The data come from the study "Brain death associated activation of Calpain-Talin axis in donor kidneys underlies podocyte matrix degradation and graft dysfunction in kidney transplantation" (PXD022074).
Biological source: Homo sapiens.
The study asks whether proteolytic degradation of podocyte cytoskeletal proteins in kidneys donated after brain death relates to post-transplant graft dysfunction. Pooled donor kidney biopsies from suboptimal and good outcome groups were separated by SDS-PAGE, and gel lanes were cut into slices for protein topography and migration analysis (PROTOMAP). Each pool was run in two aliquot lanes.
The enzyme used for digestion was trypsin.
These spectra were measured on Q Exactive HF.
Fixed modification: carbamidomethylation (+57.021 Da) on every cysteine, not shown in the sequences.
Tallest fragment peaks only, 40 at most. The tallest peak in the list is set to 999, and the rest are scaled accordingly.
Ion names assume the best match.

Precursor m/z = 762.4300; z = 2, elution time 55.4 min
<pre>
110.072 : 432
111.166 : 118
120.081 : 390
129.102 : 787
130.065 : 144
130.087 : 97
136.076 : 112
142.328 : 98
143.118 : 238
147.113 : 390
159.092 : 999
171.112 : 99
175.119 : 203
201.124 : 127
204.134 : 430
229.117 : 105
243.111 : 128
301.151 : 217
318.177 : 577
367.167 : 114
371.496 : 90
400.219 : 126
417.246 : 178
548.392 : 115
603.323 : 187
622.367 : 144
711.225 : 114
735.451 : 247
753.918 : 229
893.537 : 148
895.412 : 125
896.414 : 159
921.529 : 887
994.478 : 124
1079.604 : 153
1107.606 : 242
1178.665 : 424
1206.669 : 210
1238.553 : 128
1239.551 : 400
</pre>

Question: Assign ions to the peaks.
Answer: 129.102 y1-H2O, 130.087 y1-NH3, 147.113 y1, 159.092 Imm-W, 204.134 y2, 301.151 y3-NH3, 318.177 y3, 400.219 y4-NH3, 417.246 y4, 603.323 y5, 622.367 b6, 735.451 b7, 753.918 prec-NH3 2+, 893.537 a8, 921.529 b8, 1107.606 b9, 1206.669 b10

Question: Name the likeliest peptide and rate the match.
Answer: RLPSPALWWVNGK 0.99